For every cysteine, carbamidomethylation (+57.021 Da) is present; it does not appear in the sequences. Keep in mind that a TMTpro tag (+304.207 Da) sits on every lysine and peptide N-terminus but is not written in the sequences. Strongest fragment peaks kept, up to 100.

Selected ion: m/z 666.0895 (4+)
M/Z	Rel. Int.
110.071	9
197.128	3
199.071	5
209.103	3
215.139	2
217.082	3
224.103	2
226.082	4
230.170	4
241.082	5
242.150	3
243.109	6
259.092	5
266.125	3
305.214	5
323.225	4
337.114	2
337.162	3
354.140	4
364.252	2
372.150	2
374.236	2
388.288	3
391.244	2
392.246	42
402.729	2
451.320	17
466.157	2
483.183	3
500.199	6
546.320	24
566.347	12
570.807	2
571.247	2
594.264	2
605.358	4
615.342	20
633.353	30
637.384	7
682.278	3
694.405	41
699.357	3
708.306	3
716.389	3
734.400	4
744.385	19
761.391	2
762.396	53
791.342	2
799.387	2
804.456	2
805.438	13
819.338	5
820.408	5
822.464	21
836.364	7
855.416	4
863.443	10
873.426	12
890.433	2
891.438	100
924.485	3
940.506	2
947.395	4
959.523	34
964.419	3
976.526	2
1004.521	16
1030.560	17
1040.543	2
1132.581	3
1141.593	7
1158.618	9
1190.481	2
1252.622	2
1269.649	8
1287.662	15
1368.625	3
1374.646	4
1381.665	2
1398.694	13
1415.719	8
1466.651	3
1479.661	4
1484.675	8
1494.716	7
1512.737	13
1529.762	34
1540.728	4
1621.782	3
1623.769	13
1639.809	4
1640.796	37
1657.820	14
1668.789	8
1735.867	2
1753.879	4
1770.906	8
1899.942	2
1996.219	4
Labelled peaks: y1 (451.320); y2 (566.347); y3 (637.384); y4 (694.405); y5 (822.464); y6 (959.523); y7 (1030.560); y8 (1158.618); y9 (1287.662); y10 (1415.719); y11 (1529.762); y12 (1657.820); y13 (1770.906); y14 (1899.942); b1 (392.246); b3 (546.320); b4 (633.353); b5 (762.396); b6 (891.438); b7 (1004.521); b8 (1132.581); y5-18 (804.456); y5-17 (805.438); y5-18(2+) (402.729); y8-17 (1141.593); y8-18(2+) (570.807); y9-18 (1269.649); y10-17 (1398.694); y10-18(2+) (699.357); y11-17 (1512.737); y12-18 (1639.809); y12-17 (1640.796); y12-18(2+) (820.408); y13-17 (1753.879); b4-18 (615.342); b5-18 (744.385); b6-18 (873.426); a1 (364.252); a4 (605.358); a5 (734.400); a6 (863.443); a7 (976.526); internal-SE-18 (199.071); internal-AH (209.103); internal-SE (217.082); internal-EE-18 (241.082); internal-IQ (242.150); internal-QN (243.109); internal-EE (259.092); internal-HQ (266.125); internal-QAH (337.162); internal-NQE-18 (354.140); internal-NQE (372.150); internal-PGSEE (500.199); imm. H (110.071); whole tag (305.214)
Peptide call: SPGSEEIQNQEQAHQGADK
Estimated probability: 0.99
Not ruled out: nothing close
Molecular formula: C98[13C]14H179N29[15N]4O41 | Monoisotopic mass: 2660.3287 Da | Bonds covered: 17 of 18 | Protein match: Synaptotagmin-like protein 5 (Sytl5, Q812E4) | Position in protein: 147-165 | Taxon: Rattus norvegicus

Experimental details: The sample comes from Rattus norvegicus. Sample conditions: material: hippocampus; time: young adult (8 weeks old at start); tmt mix: ethanol gavage and water gavage rats; fraction: 9. Enzyme used for proteolysis: trypsin. Spectra were acquired on Q Exactive HF.